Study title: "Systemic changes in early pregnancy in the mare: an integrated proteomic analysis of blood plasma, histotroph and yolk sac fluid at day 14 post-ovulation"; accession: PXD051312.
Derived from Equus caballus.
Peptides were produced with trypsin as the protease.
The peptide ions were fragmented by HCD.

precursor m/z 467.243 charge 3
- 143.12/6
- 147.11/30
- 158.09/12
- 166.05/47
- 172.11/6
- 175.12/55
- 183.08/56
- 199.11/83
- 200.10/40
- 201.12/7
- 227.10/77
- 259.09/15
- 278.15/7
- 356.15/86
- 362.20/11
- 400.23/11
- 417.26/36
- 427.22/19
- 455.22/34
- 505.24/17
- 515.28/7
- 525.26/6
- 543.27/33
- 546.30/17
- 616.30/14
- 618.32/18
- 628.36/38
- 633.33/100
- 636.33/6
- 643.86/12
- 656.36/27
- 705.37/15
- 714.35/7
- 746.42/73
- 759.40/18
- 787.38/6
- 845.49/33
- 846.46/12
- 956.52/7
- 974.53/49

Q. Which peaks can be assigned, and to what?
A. 147.11 -> y1; 417.26 -> y4; 546.30 -> y5; 633.33 -> y6; 746.42 -> y7; 845.49 -> y8; 974.53 -> y9; 200.10 -> b2; 400.23 -> y4-NH3; 616.30 -> y6-NH3; 956.52 -> y9-H2O; 183.08 -> b2-NH3; 172.11 -> a2; 199.11 -> internal PE-CO; 201.12 -> internal IS; 227.10 -> internal PE; 259.09 -> internal EE; 356.15 -> internal PEE; 455.22 -> internal PEEV

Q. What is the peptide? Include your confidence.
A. AQPEEVISEGRGK
Probability: 0.99

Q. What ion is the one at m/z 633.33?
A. m/z 633.33: y6, the last 6 residues (SEGRGK), charge 1+.